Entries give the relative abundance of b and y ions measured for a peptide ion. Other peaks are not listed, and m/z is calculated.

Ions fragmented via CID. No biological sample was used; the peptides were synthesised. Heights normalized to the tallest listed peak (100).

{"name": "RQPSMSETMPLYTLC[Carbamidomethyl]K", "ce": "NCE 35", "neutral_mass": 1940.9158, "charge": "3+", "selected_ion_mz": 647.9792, "data": [[285.167,2,"b2"],[307.143,2,"y2"],[399.215,1,"y6(2+)"],[408.687,1,"b7(2+)"],[420.228,4,"y3"],[447.741,42,"y7(2+)"],[459.211,13,"b8(2+)"],[469.252,2,"b4"],[513.262,5,"y8(2+)"],[521.275,9,"y4"],[524.731,48,"b9(2+)"],[563.785,4,"y9(2+)"],[573.258,6,"b10(2+)"],[600.292,2,"b5"],[628.307,2,"y10(2+)"],[629.800,26,"b11(2+)"],[684.339,9,"y5"],[687.324,1,"b6"],[711.331,16,"b12(2+)"],[761.855,7,"b13(2+)"],[797.423,2,"y6"],[816.367,3,"b7"],[818.397,6,"b14(2+)"],[829.385,1,"y14(2+)"],[893.415,1,"y15(2+)"],[894.475,100,"y7"],[898.412,12,"b15(2+)"],[917.415,11,"b8"],[1025.516,3,"y8"],[1048.455,21,"b9"],[1126.563,1,"y9"]]}

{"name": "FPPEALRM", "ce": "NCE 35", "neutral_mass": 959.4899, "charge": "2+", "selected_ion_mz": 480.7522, "data": [[150.058,2,"y1"],[245.128,22,"b2"],[245.644,2,"y4(2+)"],[306.159,2,"y2"],[342.181,2,"b3"],[358.692,30,"y6(2+)"],[406.227,10,"b7(2+)"],[407.218,66,"y7(2+)"],[419.243,2,"y3"],[471.224,21,"b4"],[490.281,4,"y4"],[542.261,1,"b5"],[619.323,3,"y5"],[716.376,100,"y6"],[811.446,2,"b7"],[813.429,1,"y7"]]}

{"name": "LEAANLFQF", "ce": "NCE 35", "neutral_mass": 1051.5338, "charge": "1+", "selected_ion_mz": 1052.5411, "data": [[314.171,2,"b3"],[385.208,2,"b4"],[441.213,6,"y3"],[499.251,9,"b5"],[554.297,5,"y4"],[612.335,32,"b6"],[668.340,10,"y5"],[739.377,11,"y6"],[759.404,48,"b7"],[810.414,18,"y7"],[887.462,100,"b8"],[939.457,5,"y8"]]}

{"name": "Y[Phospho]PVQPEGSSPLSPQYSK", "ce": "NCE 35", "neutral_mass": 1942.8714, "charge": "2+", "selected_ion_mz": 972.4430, "data": [[341.090,4,"b2"],[397.208,3,"y3"],[440.158,7,"b3"],[568.217,31,"b4"],[622.320,27,"y5"],[688.838,8,"y13(2+)"],[709.352,14,"y6"],[752.868,6,"y14(2+)"],[794.312,5,"b6"],[802.402,1,"y15(2+)"],[822.436,1,"y7"],[851.333,5,"b7"],[919.488,19,"y8"],[938.366,3,"b8"],[1006.520,8,"y9"],[1025.398,4,"b9"],[1093.552,3,"y10"],[1150.574,10,"y11"],[1235.534,6,"b11"],[1279.616,1,"y12"],[1322.566,6,"b12"],[1376.669,100,"y13"],[1504.728,5,"y14"],[1547.678,1,"b14"],[1710.741,1,"b15"]]}

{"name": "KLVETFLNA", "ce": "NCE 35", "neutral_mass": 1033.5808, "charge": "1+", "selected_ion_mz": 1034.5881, "data": [[341.255,1,"b3"],[470.297,7,"b4"],[565.298,1,"y5"],[571.345,8,"b5"],[694.341,3,"y6"],[718.413,32,"b6"],[793.409,3,"y7"],[831.497,100,"b7"],[906.493,2,"y8"],[945.540,58,"b8"]]}

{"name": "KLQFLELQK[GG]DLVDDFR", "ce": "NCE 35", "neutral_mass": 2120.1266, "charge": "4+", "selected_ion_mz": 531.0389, "data": [[185.626,2,"b3(2+)"],[219.111,1,"y3(2+)"],[242.186,2,"b2"],[259.160,1,"b4(2+)"],[276.624,7,"y4(2+)"],[315.702,7,"b5(2+)"],[322.187,10,"y2"],[326.158,12,"y5(2+)"],[370.245,6,"b3"],[380.224,11,"b6(2+)"],[382.701,2,"y6(2+)"],[414.912,2,"b9(3+)"],[417.211,5,"y9(3+)"],[437.214,32,"y3"],[440.214,3,"y7(2+)"],[453.254,3,"b10(3+)"],[454.905,23,"y10(3+)"],[490.949,20,"b11(3+)"],[497.919,4,"y11(3+)"],[500.795,20,"b8(2+)"],[517.313,20,"b4"],[552.241,100,"y4"],[561.283,25,"y8(2+)"],[562.314,10,"b13(3+)"],[584.637,5,"y13(3+)"],[600.656,3,"b14(3+)"],[621.864,5,"b9(2+)"],[625.312,48,"y9(2+)"],[627.323,3,"y14(3+)"],[630.397,9,"b5"],[649.679,1,"b15(3+)"],[651.310,15,"y5"],[665.018,2,"y15(3+)"],[679.377,13,"b10(2+)"],[681.854,21,"y10(2+)"],[735.919,70,"b11(2+)"],[746.376,12,"y11(2+)"],[759.440,25,"b6"],[764.394,1,"y6"],[785.454,15,"b12(2+)"],[842.967,1,"b13(2+)"],[872.524,3,"b7"],[1000.583,1,"b8"]]}

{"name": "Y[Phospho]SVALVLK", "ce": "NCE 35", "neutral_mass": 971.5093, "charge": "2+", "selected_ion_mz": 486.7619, "data": [[147.113,11,"y1"],[260.197,50,"y2"],[331.069,21,"b2"],[359.265,91,"y3"],[430.137,19,"b3"],[472.349,43,"y4"],[501.174,22,"b4"],[543.386,100,"y5"],[614.259,47,"b5"],[642.455,45,"y6"],[713.327,50,"b6"],[729.487,5,"y7"],[826.411,39,"b7"]]}

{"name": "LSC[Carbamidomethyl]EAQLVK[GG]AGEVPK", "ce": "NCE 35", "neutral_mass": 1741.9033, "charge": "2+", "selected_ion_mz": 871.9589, "data": [[244.166,2,"y2"],[343.234,18,"y3"],[361.154,7,"b3"],[471.274,1,"y8(2+)"],[472.277,8,"y4"],[490.197,5,"b4"],[529.298,31,"y5"],[561.234,5,"b5"],[591.846,2,"y10(2+)"],[600.335,49,"y6"],[627.364,3,"y11(2+)"],[636.324,2,"b11(2+)"],[689.292,13,"b6"],[691.886,3,"y12(2+)"],[750.380,2,"b13(2+)"],[771.901,25,"y13(2+)"],[798.906,2,"b14(2+)"],[802.376,24,"b7"],[815.417,49,"y14(2+)"],[842.473,100,"y7"],[901.445,38,"b8"],[941.541,64,"y8"],[1054.625,37,"y9"],[1143.583,23,"b9"],[1182.684,30,"y10"],[1214.620,12,"b10"],[1253.721,19,"y11"],[1271.641,4,"b11"],[1382.764,6,"y12"],[1400.684,16,"b12"],[1499.752,60,"b13"]]}

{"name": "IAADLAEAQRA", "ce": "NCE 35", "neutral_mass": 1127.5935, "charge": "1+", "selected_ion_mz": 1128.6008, "data": [[374.215,2,"y3"],[445.252,11,"y4"],[645.331,2,"y6"],[684.356,2,"b7"],[755.393,2,"b8"],[758.416,100,"y7"],[873.442,4,"y8"],[883.452,2,"b9"],[944.480,2,"y9"],[1015.517,2,"y10"],[1039.553,14,"b10"]]}

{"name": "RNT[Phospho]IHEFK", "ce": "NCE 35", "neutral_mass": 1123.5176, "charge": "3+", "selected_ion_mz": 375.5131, "data": [[147.113,4,"y1"],[212.116,1,"y3(2+)"],[271.151,18,"b2"],[280.645,72,"y4(2+)"],[283.128,2,"b4(2+)"],[294.181,37,"y2"],[337.187,100,"y5(2+)"],[351.658,17,"b5(2+)"],[416.179,35,"b6(2+)"],[423.224,10,"y3"],[427.694,1,"y6(2+)"],[452.165,6,"b3"],[484.716,3,"y7(2+)"],[489.713,10,"b7(2+)"],[560.283,18,"y4"],[565.249,1,"b4"]]}